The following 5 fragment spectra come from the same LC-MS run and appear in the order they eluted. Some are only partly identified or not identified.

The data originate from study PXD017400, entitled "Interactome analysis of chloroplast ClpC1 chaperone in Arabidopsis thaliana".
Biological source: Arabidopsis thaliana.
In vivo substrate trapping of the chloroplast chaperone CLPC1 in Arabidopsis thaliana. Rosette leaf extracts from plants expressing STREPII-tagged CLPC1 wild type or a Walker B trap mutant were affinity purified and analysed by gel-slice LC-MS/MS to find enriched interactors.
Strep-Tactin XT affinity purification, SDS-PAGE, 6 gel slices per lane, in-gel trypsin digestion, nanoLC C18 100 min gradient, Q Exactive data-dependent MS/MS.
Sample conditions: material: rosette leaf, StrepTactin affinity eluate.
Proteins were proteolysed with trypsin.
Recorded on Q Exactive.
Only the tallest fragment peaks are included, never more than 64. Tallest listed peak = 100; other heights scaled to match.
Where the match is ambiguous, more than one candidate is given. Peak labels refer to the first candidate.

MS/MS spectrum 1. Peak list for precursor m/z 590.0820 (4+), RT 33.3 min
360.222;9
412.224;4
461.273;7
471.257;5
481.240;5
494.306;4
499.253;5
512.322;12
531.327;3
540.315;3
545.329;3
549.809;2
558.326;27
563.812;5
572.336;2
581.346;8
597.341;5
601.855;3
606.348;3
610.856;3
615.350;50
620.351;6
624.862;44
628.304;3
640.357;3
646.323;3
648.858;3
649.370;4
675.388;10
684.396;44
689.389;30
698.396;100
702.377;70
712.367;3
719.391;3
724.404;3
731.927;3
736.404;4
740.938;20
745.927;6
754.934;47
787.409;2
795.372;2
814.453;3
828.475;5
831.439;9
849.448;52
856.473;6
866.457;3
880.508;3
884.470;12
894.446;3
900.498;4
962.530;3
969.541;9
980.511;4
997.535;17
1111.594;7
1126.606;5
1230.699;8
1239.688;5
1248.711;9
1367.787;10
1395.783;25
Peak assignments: y4 360.222, internal PTGVG 412.224, y5 461.273, b5-H2O 494.306, b5 512.322, y6-H2O 540.315, y6 558.326, b11-H2O(2+) 572.336, b11(2+) 581.346, y7-H2O 597.341, y7 615.350, b12(2+) 624.862, b13-H2O(2+) 689.389, b13(2+) 698.396, y8 702.377, b7 724.404, b14-H2O(2+) 745.927, b14(2+) 754.934, b15(2+) 828.475, y9-H2O 831.439, y9 849.448, y17-NH3(2+) 866.457, b8 880.508, b17(2+) 900.498, y10 962.530, y19(2+) 980.511, b12-H2O 1230.699, b12 1248.711, a13 1367.787, b13 1395.783
Assignment: VGLKNPN[+0.9840]RPIASFIFSGPTGVGK
Certainty: strong
Residues whose order the peaks leave open: V1-K4, P6-N7, P9-A11, G20-K23

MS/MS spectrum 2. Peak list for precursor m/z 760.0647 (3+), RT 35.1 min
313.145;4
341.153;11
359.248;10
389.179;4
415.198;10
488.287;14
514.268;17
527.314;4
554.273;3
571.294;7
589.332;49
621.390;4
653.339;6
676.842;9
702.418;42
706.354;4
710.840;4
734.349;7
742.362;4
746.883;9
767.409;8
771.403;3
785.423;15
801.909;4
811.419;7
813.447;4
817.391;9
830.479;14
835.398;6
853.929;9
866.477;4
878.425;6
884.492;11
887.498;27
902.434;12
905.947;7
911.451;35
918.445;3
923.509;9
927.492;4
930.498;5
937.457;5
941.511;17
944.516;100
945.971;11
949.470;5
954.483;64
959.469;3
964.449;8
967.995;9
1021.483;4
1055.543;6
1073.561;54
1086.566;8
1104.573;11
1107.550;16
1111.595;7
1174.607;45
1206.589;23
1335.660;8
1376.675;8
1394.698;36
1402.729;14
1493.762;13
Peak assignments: internal PPGY 415.198, y4 488.287, internal PPGYV 514.268, y5 589.332, y6 702.418, b8-H2O 767.409, b8 785.423, y7-NH3 813.447, y7 830.479, b9-H2O 866.477, b9 884.492, y8 887.498, y17(2+) 905.947, b10-H2O 923.509, y9-NH3 927.492, b10 941.511, y9 944.516, y18-NH3(2+) 945.971, y18(2+) 954.483, y10-H2O 1055.543, y10 1073.561, b11-H2O 1086.566, b11 1104.573, y11 1174.607, y13-H2O 1376.675, y13 1394.698, y14 1493.762
Assignment: LIGSPPGYVGYTEGGQLTE[+14.0157]AVR
Certainty: weak
Could also be: LIGSPPGYVGYTEGGQLTEAVR[+14.0157] [weak]
Same sequence; the site is what is uncertain.

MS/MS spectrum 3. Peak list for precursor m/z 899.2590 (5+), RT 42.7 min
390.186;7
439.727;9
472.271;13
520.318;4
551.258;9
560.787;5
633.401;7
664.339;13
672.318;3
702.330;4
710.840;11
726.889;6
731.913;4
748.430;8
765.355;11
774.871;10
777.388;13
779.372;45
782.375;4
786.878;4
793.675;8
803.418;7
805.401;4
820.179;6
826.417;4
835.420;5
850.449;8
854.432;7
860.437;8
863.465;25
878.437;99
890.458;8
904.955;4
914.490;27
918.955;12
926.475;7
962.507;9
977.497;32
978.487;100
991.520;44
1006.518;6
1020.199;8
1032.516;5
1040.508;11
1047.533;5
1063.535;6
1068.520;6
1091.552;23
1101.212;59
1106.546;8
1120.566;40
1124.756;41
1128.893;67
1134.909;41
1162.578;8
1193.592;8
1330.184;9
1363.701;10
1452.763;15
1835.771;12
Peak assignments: b7(2+) 390.186, b8(2+) 439.727, y4 520.318, b5 551.258, b10(2+) 560.787, y5 633.401, b6 664.339, b13-NH3(2+) 702.330, b13(2+) 710.840, y6 748.430, b14(2+) 774.871, b7 779.372, a8 850.449, b8-H2O 860.437, y7 863.465, b8 878.437, b16(2+) 904.955, y8-CH4SO 914.490, y8 978.487, b9 991.520, y9 1091.552, b10 1120.566, y12 1363.701
Assignment: LGEHNIDVLEGNEQFINAAKIITHPNFNGNTLDN[+0.9840]DIM[+15.9949]LIK
Certainty: strong
Protein: Trypsin (P00761)
Residues whose order the peaks leave open: L1-N5, G11-E13, F15-I16, N17-N28, G29-T31, M37-K40

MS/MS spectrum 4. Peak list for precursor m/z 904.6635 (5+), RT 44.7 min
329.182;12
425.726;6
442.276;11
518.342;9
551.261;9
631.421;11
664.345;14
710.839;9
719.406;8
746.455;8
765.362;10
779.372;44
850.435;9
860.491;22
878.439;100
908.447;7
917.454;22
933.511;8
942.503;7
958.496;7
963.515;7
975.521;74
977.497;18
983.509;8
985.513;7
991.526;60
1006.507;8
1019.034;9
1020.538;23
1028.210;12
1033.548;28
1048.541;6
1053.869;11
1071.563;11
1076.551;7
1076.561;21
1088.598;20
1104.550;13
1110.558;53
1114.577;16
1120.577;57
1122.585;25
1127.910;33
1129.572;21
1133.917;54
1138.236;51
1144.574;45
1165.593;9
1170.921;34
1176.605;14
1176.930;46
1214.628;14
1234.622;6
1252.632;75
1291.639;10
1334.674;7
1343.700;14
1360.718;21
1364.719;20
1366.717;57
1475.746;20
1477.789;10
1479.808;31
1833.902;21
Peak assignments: b5 551.261, b6 664.345, b13(2+) 710.839, b7 779.372, b8 878.439, y8 977.497, b9 991.526, b10 1120.577, y30(3+) 1133.917, b21-H2O(2+) 1144.574, y31(3+) 1176.930, y32(3+) 1214.628, b12 1291.639, y26-NH3(2+) 1477.789
Assignment: LGEHNIDVLEGNEQFINAAKIITHPNFNGNT[+27.9949]LDNDIM[+15.9949]LIK
Certainty: very weak
Could also be: LGEHNIDVLEGNEQFINAAKIIT[+27.9949]HPNFNGNTLDNDIM[+15.9949]LIK [very weak]
Same sequence; the site is what is uncertain.

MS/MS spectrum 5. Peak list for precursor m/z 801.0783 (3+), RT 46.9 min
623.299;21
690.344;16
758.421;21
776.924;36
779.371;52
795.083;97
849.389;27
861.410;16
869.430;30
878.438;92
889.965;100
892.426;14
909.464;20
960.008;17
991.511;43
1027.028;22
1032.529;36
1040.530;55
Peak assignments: b4 623.299, b10(2+) 690.344, y12(2+) 776.924, parent-H2O(3+) 795.083, b6 849.389, y14(2+) 889.965, y7-NH3 892.426, y7 909.464, y16-H2O(2+) 1032.529, b16(2+) 1040.530
Assignment: [+27.9949]-QYFRPEFLNRLDEMIVFR
Certainty: very weak